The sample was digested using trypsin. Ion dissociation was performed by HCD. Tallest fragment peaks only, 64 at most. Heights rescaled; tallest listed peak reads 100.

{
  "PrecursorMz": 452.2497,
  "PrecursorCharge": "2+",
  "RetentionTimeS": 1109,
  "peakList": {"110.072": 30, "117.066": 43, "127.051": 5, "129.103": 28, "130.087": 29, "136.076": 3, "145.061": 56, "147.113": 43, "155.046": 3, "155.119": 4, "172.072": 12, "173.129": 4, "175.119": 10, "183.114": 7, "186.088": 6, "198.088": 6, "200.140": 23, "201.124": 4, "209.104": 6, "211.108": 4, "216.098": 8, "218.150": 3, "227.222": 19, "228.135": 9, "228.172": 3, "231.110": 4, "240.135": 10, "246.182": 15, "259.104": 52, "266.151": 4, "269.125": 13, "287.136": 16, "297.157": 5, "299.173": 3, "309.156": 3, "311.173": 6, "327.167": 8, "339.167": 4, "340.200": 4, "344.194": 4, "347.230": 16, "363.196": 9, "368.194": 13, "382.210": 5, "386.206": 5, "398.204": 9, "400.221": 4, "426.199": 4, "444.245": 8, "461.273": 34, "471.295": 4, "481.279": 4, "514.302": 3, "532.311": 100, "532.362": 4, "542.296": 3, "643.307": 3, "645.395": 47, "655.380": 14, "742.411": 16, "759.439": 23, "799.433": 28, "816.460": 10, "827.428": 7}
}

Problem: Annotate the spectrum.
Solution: [(117.066, "a2"), (127.051, "b2-H2O"), (129.103, "y1-H2O"), (130.087, "y1-NH3"), (145.061, "b2"), (147.113, "y1"), (172.072, "int. GN"), (173.129, "int. TV-CO"), (183.114, "int. TV-H2O"), (186.088, "int. AN"), (198.088, "int. NT-H2O"), (200.140, "int. NL-CO"), (201.124, "int. TV"), (216.098, "int. NT"), (228.135, "int. NL"), (228.172, "y2-H2O"), (231.110, "a3"), (246.182, "y2"), (259.104, "b3"), (269.125, "int. ANT-H2O"), (287.136, "int. ANT"), (299.173, "int. NLA"), (347.230, "y3"), (386.206, "int. ANTV"), (400.221, "y8-NH3++"), (426.199, "b5-NH3"), (444.245, "y4-NH3"), (461.273, "y4"), (514.302, "y5-H2O"), (532.311, "y5"), (645.395, "y6"), (742.411, "y7-NH3"), (759.439, "y7"), (799.433, "y8-NH3"), (816.460, "y8")]

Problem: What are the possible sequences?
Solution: SGNLANTVK [0.99]

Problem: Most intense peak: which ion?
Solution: Identity of m/z 532.311: y5 - the last 5 residues (ANTVK), charge 1+.

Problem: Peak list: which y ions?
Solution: y1, y2, y3, y4, y5, y6, y7 and y8.

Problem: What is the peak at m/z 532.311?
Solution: Ion: y5. m/z: 532.311. Corresponds to the last 5 residues (ANTVK), charge 1+.